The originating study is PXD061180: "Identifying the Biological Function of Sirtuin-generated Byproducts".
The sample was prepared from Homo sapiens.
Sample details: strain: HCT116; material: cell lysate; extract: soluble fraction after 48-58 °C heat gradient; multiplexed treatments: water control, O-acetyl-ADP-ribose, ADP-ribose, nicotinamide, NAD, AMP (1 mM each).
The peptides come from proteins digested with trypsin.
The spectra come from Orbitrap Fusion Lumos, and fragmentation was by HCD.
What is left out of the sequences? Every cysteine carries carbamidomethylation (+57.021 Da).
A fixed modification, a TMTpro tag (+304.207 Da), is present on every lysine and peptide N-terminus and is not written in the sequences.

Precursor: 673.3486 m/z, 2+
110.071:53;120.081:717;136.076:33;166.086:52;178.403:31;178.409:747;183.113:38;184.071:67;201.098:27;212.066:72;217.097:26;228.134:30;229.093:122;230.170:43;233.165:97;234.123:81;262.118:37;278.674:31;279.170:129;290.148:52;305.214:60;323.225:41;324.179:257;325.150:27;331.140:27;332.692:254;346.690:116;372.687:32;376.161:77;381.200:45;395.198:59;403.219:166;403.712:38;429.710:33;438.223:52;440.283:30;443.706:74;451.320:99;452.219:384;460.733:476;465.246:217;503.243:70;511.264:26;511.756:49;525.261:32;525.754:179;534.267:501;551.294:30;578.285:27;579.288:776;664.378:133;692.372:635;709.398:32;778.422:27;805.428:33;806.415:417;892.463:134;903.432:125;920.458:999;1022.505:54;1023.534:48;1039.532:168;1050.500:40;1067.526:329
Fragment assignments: 166.09 (y1 +F), 279.17 (y2 +I), 465.25 (b1 +C), 579.29 (b2 +N), 692.37 (b3 +I), 806.42 (b4 +N), 920.46 (b5 +N), 1067.53 (b6 +F), 903.43 (b5-NH3), 1050.50 (b6-NH3), 551.29 (a2), 664.38 (a3), 778.42 (a4), 892.46 (a5), 1039.53 (a6), 201.10 (internal NN-CO), 228.13 (internal NI), 229.09 (internal NN), 234.12 (internal NF-CO), 262.12 (internal NF), 376.16 (internal NNF), 120.08 (imm. F), 305.21 (whole tag)
Peptide: CNINNFIF
Match confidence: high
Mods: only the fixed ones
Calculated mass: 1344.6821 Da
Bonds covered: 7 of 7
Protein match: Protein kinase C delta type (PRKCD, Q05655)
Position in protein: 344-351
Organism: Homo sapiens
Cleavage: one end was not made by the enzyme